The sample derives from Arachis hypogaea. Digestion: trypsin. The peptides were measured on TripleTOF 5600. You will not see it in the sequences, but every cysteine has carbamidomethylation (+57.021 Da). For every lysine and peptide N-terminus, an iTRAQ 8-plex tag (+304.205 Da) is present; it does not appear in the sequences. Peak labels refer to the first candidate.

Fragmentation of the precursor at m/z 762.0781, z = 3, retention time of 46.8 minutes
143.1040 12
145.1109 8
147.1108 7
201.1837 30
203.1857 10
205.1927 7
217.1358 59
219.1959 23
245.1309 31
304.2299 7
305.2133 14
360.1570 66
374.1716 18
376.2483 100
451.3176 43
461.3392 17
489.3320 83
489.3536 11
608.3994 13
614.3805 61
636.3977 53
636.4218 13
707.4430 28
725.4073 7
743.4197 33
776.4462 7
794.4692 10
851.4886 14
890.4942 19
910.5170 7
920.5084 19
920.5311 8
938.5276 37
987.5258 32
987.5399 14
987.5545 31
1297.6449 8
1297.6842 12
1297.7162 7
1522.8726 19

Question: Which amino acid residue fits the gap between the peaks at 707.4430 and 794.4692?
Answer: The interval measures 87.0262 and matches serine (S), residue mass 87.0320.

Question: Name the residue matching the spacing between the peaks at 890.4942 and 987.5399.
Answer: A difference of 97.0457 is observed; it matches proline (P), residue mass 97.0528.

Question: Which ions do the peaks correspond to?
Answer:
451.32,y1
614.38,y2
743.42,y3
890.49,y4
987.54,y5
376.25,b1
489.33,b2
636.40,b3
707.44,b4
794.47,b5
851.49,b6
938.53,b7
1297.68,b10
725.41,y3-H2O
776.45,b5-H2O
920.51,b7-H2O
461.34,a2
608.40,a3
360.16,internal PFD
374.17,internal PFE
305.21,tag ion

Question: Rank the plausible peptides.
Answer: AIFASGSPFDPFEYK
Confidence: secure
Alternative assignments: none found

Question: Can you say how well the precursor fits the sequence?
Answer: Using the theoretical m/z of 762.0752, one obtains an error of +3.8 ppm.

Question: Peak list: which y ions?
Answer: y1, y2, y3, y4 and y5.

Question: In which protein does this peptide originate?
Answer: Malic enzyme (Ahy_A05g023259, A0A445D2W2), residues 482 to 496.

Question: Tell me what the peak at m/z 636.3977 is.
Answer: The annotation at m/z 636.3977 is b3, which stands for the first 3 residues (AIF), charge 1+.